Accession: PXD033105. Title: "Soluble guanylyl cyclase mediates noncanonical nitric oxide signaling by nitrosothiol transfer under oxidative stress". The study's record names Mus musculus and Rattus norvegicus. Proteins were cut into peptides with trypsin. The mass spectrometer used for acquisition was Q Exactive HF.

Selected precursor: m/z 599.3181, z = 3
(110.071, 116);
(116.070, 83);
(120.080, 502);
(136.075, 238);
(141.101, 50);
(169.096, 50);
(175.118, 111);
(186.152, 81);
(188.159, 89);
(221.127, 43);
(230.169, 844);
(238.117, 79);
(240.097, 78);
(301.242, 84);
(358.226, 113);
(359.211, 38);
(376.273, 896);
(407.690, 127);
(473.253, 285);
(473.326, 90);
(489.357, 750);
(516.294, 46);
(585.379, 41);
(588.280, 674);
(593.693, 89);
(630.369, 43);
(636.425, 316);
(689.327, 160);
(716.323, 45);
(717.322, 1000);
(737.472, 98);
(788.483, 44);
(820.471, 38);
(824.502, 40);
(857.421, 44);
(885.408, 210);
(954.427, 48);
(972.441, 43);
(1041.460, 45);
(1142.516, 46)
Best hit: (+229.16)-QDDEPASSTFIK(+229.16)
Confidence: almost certain
Modifications: a TMT 6/10/11-plex tag on the N-terminus and a TMT 6/10/11-plex tag on K12 | Chemical formula: C73[13C]8H128N16[15N]2O27 | Error: -4.5 ppm | Intensity explained: 80% | Cleavages seen: 10 of 11 | Taxon: Rattus norvegicus | Order taken from the database: P5-A6
Peak annotations: 376.273 y1, 489.357 y2, 636.425 y3, 737.472 y4, 824.502 y5, 358.226 b1, 473.253 b2, 588.280 b3, 717.322 b4, 885.408 b6, 972.441 b7, 954.427 b7-H2O, 1041.460 b8-H2O, 1142.516 b9-H2O, 689.327 a4, 857.421 a6, 141.101 internal PA-CO, 169.096 internal PA, 120.080 immonium F, 230.169 whole tag